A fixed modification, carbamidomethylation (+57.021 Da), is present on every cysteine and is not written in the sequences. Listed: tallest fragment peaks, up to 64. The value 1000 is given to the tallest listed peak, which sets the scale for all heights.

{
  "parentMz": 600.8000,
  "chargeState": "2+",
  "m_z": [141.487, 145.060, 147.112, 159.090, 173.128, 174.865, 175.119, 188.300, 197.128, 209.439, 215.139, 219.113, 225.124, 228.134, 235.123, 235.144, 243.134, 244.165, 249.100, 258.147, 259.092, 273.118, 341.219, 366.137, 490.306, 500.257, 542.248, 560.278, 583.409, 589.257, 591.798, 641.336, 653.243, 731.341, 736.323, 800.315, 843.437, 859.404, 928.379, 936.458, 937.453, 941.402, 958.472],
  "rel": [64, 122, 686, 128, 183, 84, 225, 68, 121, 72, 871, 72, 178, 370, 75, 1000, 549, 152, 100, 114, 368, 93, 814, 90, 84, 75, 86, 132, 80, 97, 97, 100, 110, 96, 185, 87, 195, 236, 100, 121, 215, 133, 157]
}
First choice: ELVQEM[+15.9949]NPPK (99%)
PTMs: oxidation on M6 | Elemental formula: C51H85N13O18S | Calculated mass: 1199.5856 Da | Precursor error: -0.1 ppm | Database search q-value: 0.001 | Measured neutral mass: 1199.585 Da | Residues whose order the peaks leave open: E1-L2, E5-N7
Marked peaks: y1 (147.112) | y2 (244.165) | y3 (341.219) | y6 (731.341) | y7 (859.404) | y8 (958.472) | b2 (243.134) | b2-H2O (225.124) | a2 (215.139) | precursor-H2O^2+ (591.798) | int(VQ) (228.134)

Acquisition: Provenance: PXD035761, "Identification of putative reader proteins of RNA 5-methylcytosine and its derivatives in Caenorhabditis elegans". Sample species: Caenorhabditis elegans. RNA pulldown study to find proteins that read 5-methylcytosine (m5C) and its oxidised derivatives (hm5C, hm5Cm, f5C) in C. elegans. Biotinylated RNA baits carrying modified cytosines in single-strand, double-strand and loop contexts were incubated with whole-worm lysates from gravid adults, with beads-only and unmodified-C baits as controls, in biological triplicate. Sample details: material: whole worm lysate, RNA bait pulldown; time: gravid adult; medium: NGM plates with E. coli HB101. Peptides were generated by digestion with trypsin. Recorded on Q Exactive. The peak lists were processed by MaxQuant, which moves fragments of known charge to their 1+ m/z.